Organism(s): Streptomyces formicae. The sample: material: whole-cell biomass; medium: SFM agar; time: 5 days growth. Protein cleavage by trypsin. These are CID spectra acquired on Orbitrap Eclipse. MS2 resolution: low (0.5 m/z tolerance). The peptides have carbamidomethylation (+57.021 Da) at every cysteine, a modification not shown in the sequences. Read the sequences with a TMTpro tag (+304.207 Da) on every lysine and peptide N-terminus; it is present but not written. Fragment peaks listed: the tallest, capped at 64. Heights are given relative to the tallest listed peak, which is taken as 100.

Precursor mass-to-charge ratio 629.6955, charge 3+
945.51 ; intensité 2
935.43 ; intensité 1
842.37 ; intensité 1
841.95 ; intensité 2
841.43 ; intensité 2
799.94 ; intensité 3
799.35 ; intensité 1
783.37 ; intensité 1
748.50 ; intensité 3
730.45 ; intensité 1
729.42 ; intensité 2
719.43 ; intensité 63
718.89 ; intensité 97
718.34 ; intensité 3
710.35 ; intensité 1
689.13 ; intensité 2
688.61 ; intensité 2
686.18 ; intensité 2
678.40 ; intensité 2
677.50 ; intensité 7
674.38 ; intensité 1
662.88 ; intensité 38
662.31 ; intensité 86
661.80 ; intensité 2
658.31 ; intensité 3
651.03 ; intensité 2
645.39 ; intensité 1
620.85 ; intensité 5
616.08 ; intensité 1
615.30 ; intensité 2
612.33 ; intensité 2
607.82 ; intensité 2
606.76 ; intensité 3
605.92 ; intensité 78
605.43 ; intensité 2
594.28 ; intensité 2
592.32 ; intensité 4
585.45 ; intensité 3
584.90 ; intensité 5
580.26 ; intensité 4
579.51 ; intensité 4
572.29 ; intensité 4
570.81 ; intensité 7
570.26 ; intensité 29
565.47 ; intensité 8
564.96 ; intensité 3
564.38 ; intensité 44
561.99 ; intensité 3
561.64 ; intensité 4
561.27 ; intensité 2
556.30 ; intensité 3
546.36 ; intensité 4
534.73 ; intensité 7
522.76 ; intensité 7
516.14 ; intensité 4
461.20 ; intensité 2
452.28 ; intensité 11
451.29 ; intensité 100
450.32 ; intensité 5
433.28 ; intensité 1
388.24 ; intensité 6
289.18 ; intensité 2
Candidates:
1. ADTAEEFAALLK	99%
Modified residues: only the fixed ones; Calculated monoisotopic mass: 1886.0646 Da; Precursor mass error: +0.0 ppm; Explained intensity: 68%; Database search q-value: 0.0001
Explained peaks:
945.51 ; intensité 2 <unknown>
935.43 ; intensité 1 <unknown>
842.37 ; intensité 1 <unknown>
841.95 ; intensité 2 <unknown>
841.43 ; intensité 2 <unknown>
799.94 ; intensité 3 <unknown>
799.35 ; intensité 1 <unknown>
783.37 ; intensité 1 <unknown>
748.50 ; intensité 3 <y4>
730.45 ; intensité 1 <unknown>
729.42 ; intensité 2 <unknown>
719.43 ; intensité 63 <unknown>
718.89 ; intensité 97 <b11^2>
718.34 ; intensité 3 <unknown>
710.35 ; intensité 1 <unknown>
689.13 ; intensité 2 <unknown>
688.61 ; intensité 2 <unknown>
686.18 ; intensité 2 <unknown>
678.40 ; intensité 2 <y3 iso1>
677.50 ; intensité 7 <y3>
674.38 ; intensité 1 <unknown>
662.88 ; intensité 38 <unknown>
662.31 ; intensité 86 <b10^2>
661.80 ; intensité 2 <unknown>
658.31 ; intensité 3 <unknown>
651.03 ; intensité 2 <unknown>
645.39 ; intensité 1 <unknown>
620.85 ; intensité 5 <unknown>
616.08 ; intensité 1 <unknown>
615.30 ; intensité 2 <unknown>
612.33 ; intensité 2 <unknown>
607.82 ; intensité 2 <unknown>
606.76 ; intensité 3 <unknown>
605.92 ; intensité 78 <b9^2>
605.43 ; intensité 2 <unknown>
594.28 ; intensité 2 <unknown>
592.32 ; intensité 4 <b3>
585.45 ; intensité 3 <unknown>
584.90 ; intensité 5 <unknown>
580.26 ; intensité 4 <unknown>
579.51 ; intensité 4 <unknown>
572.29 ; intensité 4 <unknown>
570.81 ; intensité 7 <unknown>
570.26 ; intensité 29 <b8^2>
565.47 ; intensité 8 <unknown>
564.96 ; intensité 3 <unknown>
564.38 ; intensité 44 <y2>
561.99 ; intensité 3 <unknown>
561.64 ; intensité 4 <unknown>
561.27 ; intensité 2 <b8-18^2>
556.30 ; intensité 3 <unknown>
546.36 ; intensité 4 <y2-18>
534.73 ; intensité 7 <b7^2>
522.76 ; intensité 7 <unknown>
516.14 ; intensité 4 <unknown>
461.20 ; intensité 2 <b6^2>
452.28 ; intensité 11 <y1 iso1>
451.29 ; intensité 100 <y1>
450.32 ; intensité 5 <unknown>
433.28 ; intensité 1 <unknown>
388.24 ; intensité 6 <unknown>
289.18 ; intensité 2 <unknown>